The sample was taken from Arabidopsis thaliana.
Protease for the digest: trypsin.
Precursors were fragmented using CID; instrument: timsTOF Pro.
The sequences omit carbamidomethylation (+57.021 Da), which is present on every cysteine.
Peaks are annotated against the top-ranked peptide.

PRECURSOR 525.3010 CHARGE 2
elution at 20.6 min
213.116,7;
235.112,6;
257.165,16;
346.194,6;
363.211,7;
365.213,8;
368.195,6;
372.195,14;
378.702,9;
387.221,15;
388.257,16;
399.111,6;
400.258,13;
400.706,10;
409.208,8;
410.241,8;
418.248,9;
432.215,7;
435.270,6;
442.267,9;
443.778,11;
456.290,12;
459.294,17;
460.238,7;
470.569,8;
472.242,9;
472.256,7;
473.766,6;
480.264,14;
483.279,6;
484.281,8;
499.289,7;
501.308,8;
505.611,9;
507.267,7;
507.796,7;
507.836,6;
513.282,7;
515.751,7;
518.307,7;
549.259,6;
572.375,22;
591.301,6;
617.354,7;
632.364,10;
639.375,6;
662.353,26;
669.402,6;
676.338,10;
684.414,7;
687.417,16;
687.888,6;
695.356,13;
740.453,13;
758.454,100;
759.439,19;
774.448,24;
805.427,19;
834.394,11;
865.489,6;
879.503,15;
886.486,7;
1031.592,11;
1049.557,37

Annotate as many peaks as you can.
y7: 758.454
b6: 662.353
y5: 572.375
y4: 459.294
y3: 388.257
y6: 687.417
y8++: 443.778
y4-NH3: 442.267
y6-H2O: 669.402

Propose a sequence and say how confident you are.
* YKADLAIQK (99%)

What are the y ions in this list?
y3, y4, y5, y6, y7 and y8.

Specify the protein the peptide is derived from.
Enhancer of polycomb-like protein (F4D11.180, O65537), residues 1506 to 1514 (other genes whose proteins hold it: 5).

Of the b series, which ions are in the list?
b6.

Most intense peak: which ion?
Ion y7 is the peak at m/z 758.454: the last 7 residues (ADLAIQK), charge 1+.